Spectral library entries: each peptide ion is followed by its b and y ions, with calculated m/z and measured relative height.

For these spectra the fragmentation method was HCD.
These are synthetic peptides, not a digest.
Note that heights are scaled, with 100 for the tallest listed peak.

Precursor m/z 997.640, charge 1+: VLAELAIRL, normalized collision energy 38
213.16 88 b2
284.20 88 b3
288.20 28 y2
401.29 11 y3
413.24 100 b4
472.32 57 y4
526.32 37 b5
585.41 58 y5
597.36 39 b6
710.44 5 b7
714.45 5 y6
785.49 9 y7
866.55 17 b8
898.57 3 y8

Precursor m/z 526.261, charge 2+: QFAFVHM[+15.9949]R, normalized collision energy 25
175.12 15 y1
276.13 30 b2
279.64 5 y4++
322.15 20 y2
347.17 33 b3
353.18 17 y5++
388.70 36 y6++
459.21 88 y3
462.23 26 y7++
558.28 65 y4
593.31 22 b5
705.35 61 y5
730.37 3 b6
776.39 100 y6
923.46 5 y7

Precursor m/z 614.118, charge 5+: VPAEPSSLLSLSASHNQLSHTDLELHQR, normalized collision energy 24
175.12 1 y1
197.13 3 b2
220.62 1 y3++
268.17 1 b3
277.16 3 y4++
303.18 1 y2
383.53 1 y9+++
397.21 5 b4
398.23 1 y6++
412.54 1 y10+++
440.24 2 y3
450.24 1 y11+++
455.74 1 y7++
506.26 2 y8++
530.94 1 y13+++
553.32 2 y4
574.79 2 y9++
576.62 3 y14+++
581.29 1 b6
605.63 9 y15+++
618.31 4 y10++
629.31 15 y16+++
658.32 64 y17+++
668.33 22 b7
674.85 1 y11++
696.02 32 y18+++
719.70 8 b21+++
725.03 100 y19+++
738.88 1 y12++
738.89 1 b15++
758.04 1 b22+++
762.72 27 y20+++
781.41 33 b8
795.45 2 y6
795.74 1 b23+++
795.90 3 y13++
795.91 3 b16++
800.42 1 y21+++
829.43 1 y22+++
838.75 2 b24+++
858.44 1 y23+++
859.94 1 b17++
864.43 2 y14++
890.79 4 y24+++
894.49 5 b9
907.95 2 y15++
910.47 2 y7
916.48 1 b18++
943.47 1 y16++
981.53 2 b10
986.98 3 y17++
1011.52 1 y8
1087.04 1 y19++
1094.61 1 b11
1148.58 1 y9

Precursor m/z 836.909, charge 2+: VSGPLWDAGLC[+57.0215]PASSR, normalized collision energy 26
175.12 3 y1
187.11 1 b2
262.15 5 y2
341.18 3 b4
349.18 7 y3
420.22 1 y4
454.27 14 b5
517.27 44 y5
610.28 5 y11++
640.35 21 b6
677.30 39 y6
715.35 32 y13++
743.86 44 y14++
755.37 11 b7
787.38 10 y15++
790.39 12 y7
826.41 8 b8
847.41 53 y8
883.43 2 b9
918.45 49 y9
996.51 7 b10
1033.47 100 y10
1156.55 7 b11
1219.55 48 y11
1324.64 1 b13
1332.64 4 y12
1429.69 1 y13
1486.71 1 y14

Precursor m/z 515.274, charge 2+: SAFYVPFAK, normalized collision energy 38
147.11 7 y1
159.08 18 b2
218.15 31 y2
231.64 1 y4++
306.14 8 b3
365.22 15 y3
462.27 100 y4
469.21 1 b4
561.34 19 y5
724.40 8 y6
871.47 2 y7
942.51 1 y8

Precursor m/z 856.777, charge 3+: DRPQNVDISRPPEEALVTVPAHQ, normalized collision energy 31
147.08 11 y1
272.14 9 b2
284.14 55 y2
355.17 4 y3
452.23 68 y4
551.29 4 y5
591.30 12 b10++
652.34 5 y6
817.40 10 b14++
825.38 25 b7
852.92 18 b15++
872.47 5 y16++
909.46 16 b16++
958.99 10 b17++
1009.52 47 b18++
1059.05 99 b19++
1107.58 6 b20++
1143.10 100 b21++
1211.63 4 b22++

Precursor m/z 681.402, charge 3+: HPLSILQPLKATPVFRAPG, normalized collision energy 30
173.09 12 y2
235.12 55 b2
244.13 2 y3
331.21 8 b6++
348.20 4 b3
372.21 13 y7++
395.23 10 b7++
400.23 3 y4
422.74 2 y8++
443.76 6 b8++
500.30 3 b9++
522.30 15 y10++
547.30 6 y5
548.32 14 b5
599.87 12 b11++
627.37 23 y12++
646.37 5 y6
650.39 9 b12++
661.40 16 b6
691.40 2 y13++
743.42 100 y7
747.94 8 y14++
748.45 4 b14++
789.46 36 b7
804.49 3 y15++
844.47 34 y8
848.00 22 y16++
886.51 2 b8
904.54 22 y17++
915.50 54 y9
935.56 1 b17++
953.07 37 y18++
999.60 13 b9
1043.60 22 y10
1156.68 4 y11
1253.74 19 y12
1381.80 2 y13
1495.90 1 b14

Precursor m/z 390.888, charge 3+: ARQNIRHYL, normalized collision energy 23
132.10 6 y1
295.17 13 y2
370.22 20 b6++
438.75 100 b7++
470.25 4 b4
520.28 39 b8++
588.33 4 y4
739.43 5 b6

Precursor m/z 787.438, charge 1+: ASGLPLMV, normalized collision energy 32
159.08 2 b2
216.10 18 b3
249.13 72 y2
329.18 15 b4
362.21 8 y3
426.23 26 b5
459.26 100 y4
539.32 19 b6
670.36 6 b7